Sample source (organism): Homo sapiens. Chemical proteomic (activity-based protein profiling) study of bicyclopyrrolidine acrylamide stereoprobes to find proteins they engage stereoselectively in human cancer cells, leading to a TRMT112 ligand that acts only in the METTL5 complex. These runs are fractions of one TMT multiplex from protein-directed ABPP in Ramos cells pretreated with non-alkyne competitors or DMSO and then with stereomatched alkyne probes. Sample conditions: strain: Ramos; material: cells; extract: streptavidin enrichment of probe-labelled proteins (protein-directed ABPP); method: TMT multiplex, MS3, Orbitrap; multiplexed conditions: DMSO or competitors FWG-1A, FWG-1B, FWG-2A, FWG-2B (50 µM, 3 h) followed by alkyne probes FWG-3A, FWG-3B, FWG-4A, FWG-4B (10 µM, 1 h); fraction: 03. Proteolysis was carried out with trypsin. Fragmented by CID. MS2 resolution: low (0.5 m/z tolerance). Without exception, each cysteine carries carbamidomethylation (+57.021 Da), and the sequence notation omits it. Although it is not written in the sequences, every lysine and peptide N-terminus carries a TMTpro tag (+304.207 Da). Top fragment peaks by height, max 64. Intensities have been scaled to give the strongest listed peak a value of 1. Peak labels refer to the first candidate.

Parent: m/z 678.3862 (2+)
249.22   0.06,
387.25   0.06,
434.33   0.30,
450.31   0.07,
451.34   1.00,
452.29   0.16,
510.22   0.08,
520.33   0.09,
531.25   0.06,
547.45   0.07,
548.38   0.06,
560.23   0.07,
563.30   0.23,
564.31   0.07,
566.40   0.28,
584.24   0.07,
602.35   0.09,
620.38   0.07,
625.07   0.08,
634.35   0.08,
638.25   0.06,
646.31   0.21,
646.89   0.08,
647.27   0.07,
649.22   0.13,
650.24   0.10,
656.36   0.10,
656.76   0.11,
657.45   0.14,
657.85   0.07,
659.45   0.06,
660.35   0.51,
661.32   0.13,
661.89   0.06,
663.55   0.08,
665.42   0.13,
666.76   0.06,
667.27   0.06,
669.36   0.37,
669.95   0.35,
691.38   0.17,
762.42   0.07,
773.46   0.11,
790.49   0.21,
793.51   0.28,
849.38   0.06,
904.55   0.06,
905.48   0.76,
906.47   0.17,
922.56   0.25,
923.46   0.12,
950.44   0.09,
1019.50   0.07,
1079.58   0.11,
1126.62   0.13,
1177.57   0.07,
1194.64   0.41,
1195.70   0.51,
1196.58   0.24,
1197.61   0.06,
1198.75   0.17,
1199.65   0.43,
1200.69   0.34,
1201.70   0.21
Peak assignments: {"b1": 434.33, "y1": 451.34, "y1 isotope": 452.29, "b2": 563.30, "b2 isotope": 564.31, "y2": 566.40, "b3-H2O": 602.35, "b3": 620.38, "y3": 665.42, "p-H2O++": 669.36, "b4": 691.38, "a5": 762.42, "b5": 790.49, "y5": 793.51, "y6-H2O": 904.55, "b6": 905.48, "b6 isotope": 906.47, "y6": 922.56, "y6 isotope": 923.46}
Call: EEGAVDK, probability 99%
Molecular formula: C46[13C]14H100N10[15N]4O20
Share of listed intensity explained: 43%
Bond coverage: 6 of 6
Protein match: Condensin-2 complex subunit G2 (NCAPG2, Q86XI2)
Protein positions: 698-704
Protein's organism: Homo sapiens
Neutral mass: 1354.758 Da
Order not fixed by the main ion series: none